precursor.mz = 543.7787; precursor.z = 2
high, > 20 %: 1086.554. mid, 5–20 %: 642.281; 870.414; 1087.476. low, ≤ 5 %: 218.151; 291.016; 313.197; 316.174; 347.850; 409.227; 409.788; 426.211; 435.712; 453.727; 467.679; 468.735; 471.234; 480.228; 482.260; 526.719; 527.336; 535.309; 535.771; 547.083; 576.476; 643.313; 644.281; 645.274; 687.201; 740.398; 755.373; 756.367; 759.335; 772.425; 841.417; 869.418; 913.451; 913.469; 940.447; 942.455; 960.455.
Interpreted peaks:
218.151 → y2 +AK
642.281 → b6
755.373 → b7 +L
869.418 → b8 +N
940.447 → b9 +A
426.211 → b8-H2O++
313.197 → a3
841.417 → a8
1086.554 → p
Call: SPRGDELNAK (fairly high)
Modifications: none | Theoretical neutral mass: 1085.5465 Da | Bond coverage: 4 of 9 | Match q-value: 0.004 | From protein: Urocanate hydratase (hutU, Q579F0) | Protein positions: 13-22 | Neutral mass: 1085.543 Da | Residues whose order the peaks leave open: S1-E6

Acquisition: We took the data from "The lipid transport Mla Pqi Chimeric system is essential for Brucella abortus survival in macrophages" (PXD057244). The material is from Brucella abortus. Sample conditions: material: cell lysate; extract: Strep-tag affinity pull-down of MpcA (MagStrep XT beads). For digestion, trypsin was used. MS instrument: timsTOF Pro.